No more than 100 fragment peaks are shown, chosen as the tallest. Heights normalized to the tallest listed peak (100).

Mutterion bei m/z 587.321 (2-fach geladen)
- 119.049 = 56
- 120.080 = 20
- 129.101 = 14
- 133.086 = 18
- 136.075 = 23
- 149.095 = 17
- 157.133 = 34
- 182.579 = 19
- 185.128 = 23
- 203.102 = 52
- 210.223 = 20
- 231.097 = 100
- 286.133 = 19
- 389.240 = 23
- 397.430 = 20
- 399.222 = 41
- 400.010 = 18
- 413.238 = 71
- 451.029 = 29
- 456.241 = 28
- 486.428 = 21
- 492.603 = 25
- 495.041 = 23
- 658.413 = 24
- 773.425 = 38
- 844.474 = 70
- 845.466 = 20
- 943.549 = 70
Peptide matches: {"TEVADGLVLEK": "99%"}
Modifications: none
Elemental formula: C51H88N12O19
Monoisotopic mass: 1172.6289 Da
Explained intensity: 38%
Backbone bonds with an ion: 4 of 10
Peak annotations:
m/z 129.101: y1-H2O
m/z 203.102: a2
m/z 231.097: b2
m/z 389.240: y3
m/z 658.413: y6
m/z 844.474: y8
m/z 943.549: y9

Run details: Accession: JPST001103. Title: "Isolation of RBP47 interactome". The analysed material came from Arabidopsis thaliana. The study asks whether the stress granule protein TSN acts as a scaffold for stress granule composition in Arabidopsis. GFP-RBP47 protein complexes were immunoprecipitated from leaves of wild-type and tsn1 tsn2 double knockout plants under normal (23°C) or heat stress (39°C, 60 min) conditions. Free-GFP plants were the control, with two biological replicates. Recorded for this sample: material: leaf; extract: anti-GFP immunoprecipitate, on-bead tryptic digest. Digest: trypsin. Analysis was carried out on LTQ Orbitrap.